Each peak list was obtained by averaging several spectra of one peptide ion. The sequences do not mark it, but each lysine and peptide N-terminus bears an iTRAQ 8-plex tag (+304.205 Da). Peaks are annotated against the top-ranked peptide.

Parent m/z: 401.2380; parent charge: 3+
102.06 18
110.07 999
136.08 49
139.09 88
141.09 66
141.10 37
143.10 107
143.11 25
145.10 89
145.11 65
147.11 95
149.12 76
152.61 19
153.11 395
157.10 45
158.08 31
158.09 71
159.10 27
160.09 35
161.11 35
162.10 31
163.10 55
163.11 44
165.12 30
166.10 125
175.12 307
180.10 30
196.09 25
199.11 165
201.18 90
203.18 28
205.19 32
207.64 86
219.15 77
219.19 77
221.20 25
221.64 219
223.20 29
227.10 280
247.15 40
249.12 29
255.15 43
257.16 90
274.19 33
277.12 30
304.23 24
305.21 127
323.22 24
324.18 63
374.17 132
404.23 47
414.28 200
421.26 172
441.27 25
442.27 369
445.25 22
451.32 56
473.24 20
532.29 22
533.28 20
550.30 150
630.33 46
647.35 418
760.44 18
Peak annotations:
ion	m/z
y1 +R	175.12
y2 +V	274.19
y3 +F	421.26
y4 +E	550.30
y5 +P	647.35
y5^2+	324.18
y6 +I	760.44
b1 +H	442.27
b1^2+	221.64
y1-17	158.09
y2-17	257.16
y3-17	404.23
y4-18	532.29
y5-17	630.33
a1	414.28
internal-PE-28	199.11
internal-FV-28	219.15
internal-PE	227.10
internal-FV	247.15
internal-EF-28	249.12
internal-EF	277.12
internal-PEF	374.17
internal-PEFV	473.24
imm E	102.06
imm H	110.07
cleaved tag	305.21
Peptide: HIPEFVR
How sure: 99%
Modifications: only the fixed ones
Elemental formula: C49[13C]7H88N15[15N]O13
Calculated monoisotopic mass: 1200.6922 Da
Share of listed intensity explained: 65%
Bond coverage: 6 of 6
Protein match: Citrate synthase (gltA, P0ABH7)
Protein positions: 284-290
Taxon: Escherichia coli

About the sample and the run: The sample was sourced from Escherichia coli. Ion dissociation was performed by HCD.